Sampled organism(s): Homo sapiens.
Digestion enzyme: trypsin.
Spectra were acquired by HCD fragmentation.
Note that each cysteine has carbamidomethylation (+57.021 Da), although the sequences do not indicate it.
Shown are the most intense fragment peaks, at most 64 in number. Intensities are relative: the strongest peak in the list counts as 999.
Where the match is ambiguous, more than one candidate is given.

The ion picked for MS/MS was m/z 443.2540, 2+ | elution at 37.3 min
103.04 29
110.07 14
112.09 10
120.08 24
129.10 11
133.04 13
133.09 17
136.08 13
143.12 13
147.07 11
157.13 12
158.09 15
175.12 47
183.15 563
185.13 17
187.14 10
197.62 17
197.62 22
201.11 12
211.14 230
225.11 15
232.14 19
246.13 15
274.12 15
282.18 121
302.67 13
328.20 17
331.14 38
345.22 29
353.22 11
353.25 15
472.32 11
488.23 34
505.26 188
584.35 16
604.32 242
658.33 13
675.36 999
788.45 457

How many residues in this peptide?
Residues: 8.

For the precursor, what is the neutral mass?
Take the m/z, subtract 1.00728, multiply what remains by 2, and you get 884.493 Da.

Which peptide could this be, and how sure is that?
PLAVCLGR (99%)

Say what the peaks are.
175.12 -> y1; 232.14 -> y2; 345.22 -> y3; 505.26 -> y4; 604.32 -> y5; 302.67 -> y5^2; 675.36 -> y6; 788.45 -> y7; 211.14 -> b2; 282.18 -> b3; 158.09 -> y1-17; 328.20 -> y3-17; 488.23 -> y4-17; 658.33 -> y6-17; 183.15 -> a2; 157.13 -> int LA-28; 185.13 -> int LA; 246.13 -> int CL-28; 274.12 -> int CL; 331.14 -> int AVC; 112.09 -> immonium R-17; 133.04 -> immonium C(cam)